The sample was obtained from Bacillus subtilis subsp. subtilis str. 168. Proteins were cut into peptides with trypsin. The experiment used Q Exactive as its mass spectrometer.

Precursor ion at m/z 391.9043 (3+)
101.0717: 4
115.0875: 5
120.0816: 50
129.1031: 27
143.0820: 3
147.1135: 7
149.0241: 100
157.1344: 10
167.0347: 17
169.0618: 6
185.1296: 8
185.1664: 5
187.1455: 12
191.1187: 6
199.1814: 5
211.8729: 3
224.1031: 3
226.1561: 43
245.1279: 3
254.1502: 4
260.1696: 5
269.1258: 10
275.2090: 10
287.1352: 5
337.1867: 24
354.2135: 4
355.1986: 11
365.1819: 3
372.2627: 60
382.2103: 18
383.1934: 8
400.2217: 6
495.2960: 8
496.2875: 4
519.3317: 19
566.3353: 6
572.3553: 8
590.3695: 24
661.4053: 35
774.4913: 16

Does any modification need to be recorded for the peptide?
No reportable modification.

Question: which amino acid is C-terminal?
Lysine [K].

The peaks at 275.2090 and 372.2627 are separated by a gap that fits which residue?
The observed gap, 97.0537, agrees with the residue mass of proline (P), 97.0528.

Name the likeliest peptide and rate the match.
QGTILAAFPKK 99%

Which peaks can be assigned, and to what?
y1: 147.1135
y2: 275.2090
y3: 372.2627
y4: 519.3317
y4(2+): 260.1696
y5: 590.3695
y6: 661.4053
y7: 774.4913
b3: 287.1352
b4: 400.2217
y1-H2O: 129.1031
b2-NH3: 169.0618
b3-H2O: 269.1258
b4-H2O: 382.2103
b4-NH3: 383.1934
b5-H2O: 495.2960
b6-H2O: 566.3353
a1: 101.0717
internal-AA-CO: 115.0875
internal-AA: 143.0820
internal-LA-CO: 157.1344
internal-LA: 185.1296
internal-PK: 226.1561
internal-FP: 245.1279
immonium F: 120.0816

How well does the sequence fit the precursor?
The error is -0.6 ppm, given a calculated m/z of 391.9045.